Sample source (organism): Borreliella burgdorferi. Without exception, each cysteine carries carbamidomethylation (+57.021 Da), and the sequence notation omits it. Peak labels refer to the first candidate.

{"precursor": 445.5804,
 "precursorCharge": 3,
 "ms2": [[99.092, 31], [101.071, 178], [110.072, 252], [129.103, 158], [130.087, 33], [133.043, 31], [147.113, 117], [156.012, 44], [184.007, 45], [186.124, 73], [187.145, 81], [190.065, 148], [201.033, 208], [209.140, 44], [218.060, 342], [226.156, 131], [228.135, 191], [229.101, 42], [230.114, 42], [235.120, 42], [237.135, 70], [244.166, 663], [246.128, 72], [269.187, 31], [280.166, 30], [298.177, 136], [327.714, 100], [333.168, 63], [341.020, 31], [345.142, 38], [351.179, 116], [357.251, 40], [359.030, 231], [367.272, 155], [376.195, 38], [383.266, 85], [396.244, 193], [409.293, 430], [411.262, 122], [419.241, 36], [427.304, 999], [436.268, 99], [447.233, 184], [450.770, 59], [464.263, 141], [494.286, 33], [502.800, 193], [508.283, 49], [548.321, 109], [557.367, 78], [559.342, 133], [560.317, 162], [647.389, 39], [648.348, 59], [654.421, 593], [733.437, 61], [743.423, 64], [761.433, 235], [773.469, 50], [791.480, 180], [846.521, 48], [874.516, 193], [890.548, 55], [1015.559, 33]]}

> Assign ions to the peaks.
- 110.072: imm. H
- 129.103: y1-18
- 130.087: y1-17
- 133.043: imm. C(cam)
- 147.113: y1
- 190.065: a2
- 218.060: b2
- 226.156: y2-18
- 244.166: y2
- 280.166: int. PSL-18
- 298.177: int. PSL
- 327.714: y6^2
- 351.179: int. NVH
- 357.251: y3
- 396.244: y7^2
- 411.262: int. PSLL
- 464.263: int. INVH
- 494.286: y9-17^2
- 502.800: y9^2
- 557.367: y5
- 559.342: y10^2
- 654.421: y6
- 773.469: y7-18
- 791.480: y7
- 890.548: y8

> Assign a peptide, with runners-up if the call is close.
GCINVHPSLLPK, confident

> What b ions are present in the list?
b2.

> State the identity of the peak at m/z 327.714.
m/z 327.714 corresponds to y6^2, i.e. the last 6 residues (PSLLPK), charge 2+.

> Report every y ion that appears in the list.
y1, y2, y3, y5, y6, y7, y8, y9 and y10.

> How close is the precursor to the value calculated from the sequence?
The calculated m/z comes out at 445.5798, for an error of +1.3 ppm.